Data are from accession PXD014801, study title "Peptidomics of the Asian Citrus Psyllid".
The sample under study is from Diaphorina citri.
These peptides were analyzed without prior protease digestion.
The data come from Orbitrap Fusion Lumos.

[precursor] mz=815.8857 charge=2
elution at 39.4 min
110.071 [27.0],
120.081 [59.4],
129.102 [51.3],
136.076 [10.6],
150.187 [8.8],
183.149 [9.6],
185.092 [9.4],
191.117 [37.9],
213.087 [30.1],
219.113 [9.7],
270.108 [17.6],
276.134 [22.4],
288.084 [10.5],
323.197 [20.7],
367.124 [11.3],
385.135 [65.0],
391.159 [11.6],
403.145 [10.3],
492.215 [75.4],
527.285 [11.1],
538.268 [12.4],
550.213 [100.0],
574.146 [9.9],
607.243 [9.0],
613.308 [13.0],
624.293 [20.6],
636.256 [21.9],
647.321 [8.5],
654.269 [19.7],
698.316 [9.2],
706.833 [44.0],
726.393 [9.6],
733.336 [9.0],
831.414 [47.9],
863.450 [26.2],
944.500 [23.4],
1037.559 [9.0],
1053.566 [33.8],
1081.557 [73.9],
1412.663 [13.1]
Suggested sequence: AFPPRFDLHPDGDF
Certainty: good
Formula: C77H103N19O21
Theoretical neutral mass: 1629.7576 Da
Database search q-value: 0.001
Source protein: Myosin heavy chain, muscle-like (LOC103512418, A0A3Q0IZQ4)
Position in protein: 1215-1228
Taxon: Diaphorina citri
Precursor neutral mass: 1629.757 Da
Stretches of unproven order: A1-F2, P3-D7, P10-D11, G12-F14
Ions assigned:
y5: 550.213
b9: 1081.557
internal PDGD: 385.135
imm F: 120.081
b7: 831.414
y12++: 706.833
a2: 191.117
a9: 1053.566
internal PD: 213.087
imm H: 110.071
b8: 944.500
internal PDG: 270.108
y12: 1412.663
internal PPRFD: 613.308
internal DGD: 288.084
b2: 219.113
internal PPRFDL: 726.393
internal PD-CO: 185.092
y12-NH3++: 698.316
b11++: 647.321